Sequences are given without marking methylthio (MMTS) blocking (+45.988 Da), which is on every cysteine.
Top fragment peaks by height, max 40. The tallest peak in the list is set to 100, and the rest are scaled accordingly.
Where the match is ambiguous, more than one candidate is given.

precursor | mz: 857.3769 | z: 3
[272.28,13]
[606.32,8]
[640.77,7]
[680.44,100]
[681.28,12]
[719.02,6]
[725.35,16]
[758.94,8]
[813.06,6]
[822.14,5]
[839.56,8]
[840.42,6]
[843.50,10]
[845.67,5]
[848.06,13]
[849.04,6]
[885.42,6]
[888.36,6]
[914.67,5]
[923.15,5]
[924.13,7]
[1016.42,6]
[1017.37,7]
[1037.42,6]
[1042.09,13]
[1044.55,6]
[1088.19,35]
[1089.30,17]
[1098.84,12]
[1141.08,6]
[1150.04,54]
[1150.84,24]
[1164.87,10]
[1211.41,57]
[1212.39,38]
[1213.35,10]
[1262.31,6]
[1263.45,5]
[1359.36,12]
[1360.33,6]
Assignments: 272.28 y2, 606.32 b11^2, 680.44 y12^2, 725.35 y7, 843.50 y15^2, 885.42 b8, 888.36 y8, 1037.42 y9, 1098.84 y20^2, 1141.08 b21-H2O^2, 1150.04 b21^2, 1211.41 y22^2 or b11, 1359.36 y12, 1360.33 y12 isotope
Putative peptide: CPQSPKPTPTQPPQCYPGSPDPR, probable, 90%
Modifications: only the fixed ones | Chemical formula: C109H168N30O34S4 | Mass error: -5.2 ppm | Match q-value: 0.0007 | Measured neutral mass: 2569.109 Da

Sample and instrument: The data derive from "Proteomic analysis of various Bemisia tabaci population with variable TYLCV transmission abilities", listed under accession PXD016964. The sample derives from Bemisia tabaci. Recorded for this sample: material: whole adult insects; medium: cotton seedlings. The sample was digested using trypsin. The mass spectrometer used for acquisition was LTQ Orbitrap Velos. MS2 resolution: low (0.5 m/z tolerance).